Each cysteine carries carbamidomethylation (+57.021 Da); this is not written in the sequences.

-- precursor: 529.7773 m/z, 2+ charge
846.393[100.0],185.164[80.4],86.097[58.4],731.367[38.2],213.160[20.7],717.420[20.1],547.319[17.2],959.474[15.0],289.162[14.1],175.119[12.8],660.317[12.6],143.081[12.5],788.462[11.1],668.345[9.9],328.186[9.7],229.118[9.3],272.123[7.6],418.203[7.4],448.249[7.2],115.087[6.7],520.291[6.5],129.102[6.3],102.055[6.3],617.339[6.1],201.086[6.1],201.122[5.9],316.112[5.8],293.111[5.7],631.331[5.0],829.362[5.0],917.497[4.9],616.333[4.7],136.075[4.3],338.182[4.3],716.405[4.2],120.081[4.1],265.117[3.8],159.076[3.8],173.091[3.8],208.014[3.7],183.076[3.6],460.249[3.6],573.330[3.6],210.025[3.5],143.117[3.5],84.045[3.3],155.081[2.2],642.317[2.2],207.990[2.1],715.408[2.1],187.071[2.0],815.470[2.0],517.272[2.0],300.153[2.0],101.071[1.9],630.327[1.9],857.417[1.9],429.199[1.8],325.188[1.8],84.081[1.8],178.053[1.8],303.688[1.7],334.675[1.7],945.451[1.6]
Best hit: VLDAEIENR, probability 0.99
PTMs: none | Formula: C44H75N13O17 | Calculated monoisotopic mass: 1057.5404 Da | Mass error: -0.3 ppm | Matched intensity: 67% | Bond coverage: 6 of 8 | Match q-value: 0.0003 | Protein's organism: Amycolatopsis mediterranei
Identified fragments:
84.045	Imm-E-H2O
86.097	Imm-L/I
102.055	Imm-E
159.076	int(DA-CO)
173.091	int(AE-CO)
175.119	y1
183.076	int(AE-H2O)
185.164	a2
187.071	int(DA)
201.086	int(AE)
201.122	int(LD-CO)
213.160	b2
229.118	int(LD)
289.162	y2
300.153	int(LDA)
316.112	int(DAE)
328.186	b3
418.203	y3
429.199	int(LDAE)
642.317	y5-H2O
731.367	y6
829.362	y7-NH3
846.393	y7
959.474	y8
Likely also present: AAEAGIVSSVR (2+, m/z 530.29): b2 143.081, b3 272.123, y4 448.249, y5 547.319, y7 717.420, y8 788.462, y9 917.497

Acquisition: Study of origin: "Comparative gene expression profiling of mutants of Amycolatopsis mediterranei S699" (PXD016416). Source species: Amycolatopsis mediterranei S699. Conditions of this sample: material: cells. Proteolytic enzyme: trypsin. Measurements were performed with Q Exactive as the instrument.